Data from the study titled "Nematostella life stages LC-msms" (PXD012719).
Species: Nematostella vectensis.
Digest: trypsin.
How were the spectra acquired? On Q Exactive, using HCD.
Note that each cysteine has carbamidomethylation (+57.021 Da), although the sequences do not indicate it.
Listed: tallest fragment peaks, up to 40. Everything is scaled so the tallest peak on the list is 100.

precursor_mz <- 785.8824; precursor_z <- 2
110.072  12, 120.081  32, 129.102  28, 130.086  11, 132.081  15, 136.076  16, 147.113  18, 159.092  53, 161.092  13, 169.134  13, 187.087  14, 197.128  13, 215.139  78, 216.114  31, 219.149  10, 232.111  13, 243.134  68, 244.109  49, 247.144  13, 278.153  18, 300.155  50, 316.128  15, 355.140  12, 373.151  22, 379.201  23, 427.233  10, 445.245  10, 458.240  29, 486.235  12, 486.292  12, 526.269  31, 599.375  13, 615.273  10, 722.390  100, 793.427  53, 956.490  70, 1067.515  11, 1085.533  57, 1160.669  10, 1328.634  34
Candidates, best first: {"LEGWEYAPVFTMK": "confident"}
Modifications: none
Chemical formula: C75H107N15O20S
Monoisotopic mass: 1569.7538 Da
Backbone bonds with an ion: 10 of 12
From protein: C2 domain-containing protein (NEMVEDRAFT_v1g98802, A7RZG6)
Residues: 852-864
Observed mass: 1569.750 Da
Fragment assignments: 120.081 [imm F] | 129.102 [y1-H2O] | 130.086 [y1-NH3] | 136.076 [imm Y] | 147.113 [y1] | 159.092 [imm W] | 169.134 [internal-PV-CO] | 197.128 [internal-PV] | 215.139 [a2] | 216.114 [internal-GW-CO] | 219.149 [internal-VF-CO] | 243.134 [b2] | 244.109 [internal-GW] | 247.144 [internal-VF] | 278.153 [y2] | 300.155 [b3] | 316.128 [internal-WE] | 355.140 [internal-EGW-H2O] | 373.151 [internal-EGW] | 379.201 [y3] | 445.245 [internal-PVFT] | 458.240 [a4] | 486.235 [b4] | 526.269 [y4] | 615.273 [b5] | 722.390 [y6] | 793.427 [y7] | 956.490 [y8] | 1067.515 [y9-H2O] | 1085.533 [y9] | 1328.634 [y11]